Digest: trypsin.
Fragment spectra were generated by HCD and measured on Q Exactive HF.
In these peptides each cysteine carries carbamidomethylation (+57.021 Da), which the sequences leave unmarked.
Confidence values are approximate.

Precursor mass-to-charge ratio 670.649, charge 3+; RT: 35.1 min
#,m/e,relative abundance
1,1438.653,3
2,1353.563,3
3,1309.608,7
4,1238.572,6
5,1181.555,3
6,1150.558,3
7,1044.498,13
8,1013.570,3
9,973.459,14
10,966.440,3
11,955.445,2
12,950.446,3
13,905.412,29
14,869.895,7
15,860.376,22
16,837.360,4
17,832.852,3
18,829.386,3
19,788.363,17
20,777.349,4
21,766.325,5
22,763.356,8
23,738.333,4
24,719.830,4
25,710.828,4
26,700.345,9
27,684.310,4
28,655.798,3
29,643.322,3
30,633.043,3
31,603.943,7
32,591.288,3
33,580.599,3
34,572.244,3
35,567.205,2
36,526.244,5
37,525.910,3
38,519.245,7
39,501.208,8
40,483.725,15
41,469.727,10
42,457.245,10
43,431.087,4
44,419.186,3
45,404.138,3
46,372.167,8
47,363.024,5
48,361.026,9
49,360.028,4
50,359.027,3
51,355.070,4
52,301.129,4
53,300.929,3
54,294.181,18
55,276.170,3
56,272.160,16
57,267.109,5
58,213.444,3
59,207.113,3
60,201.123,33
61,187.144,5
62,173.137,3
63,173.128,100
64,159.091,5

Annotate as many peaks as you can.
294.181 y2 +FK; 457.245 y3 +Y; 643.322 y4 +W; 700.345 y5 +G; 860.376 y6 +C; 973.459 y7 +I; 1044.498 y8 +A; 1181.555 y9 +H; 591.288 y9^2; 1238.572 y10 +G; 1309.608 y11 +A; 1438.653 y12 +E; 719.830 y12^2; 788.363 y13^2 +H; 869.895 y14^2 +Y; 905.412 y15^2 +A; 603.943 y15^3; 201.123 b2 +TV; 272.160 b3 +A; 829.386 b8; 966.440 b9 +H; 483.725 b9^2; 519.245 b10^2 +A; 1150.558 b11 +I; 655.798 b12^2 +C; 684.310 b13^2 +G; 777.349 b14^2 +W; 276.170 y2-18; 710.828 y12-18^2; 173.128 a2; 267.109 internal HE; 301.129 internal YH; 372.167 internal AYH; 404.138 internal CGW; 501.208 internal AYHE; 567.205 internal CGWY; 159.091 W immonium

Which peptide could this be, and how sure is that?
TVAYHEAGHAICGWYFK - confident, 99%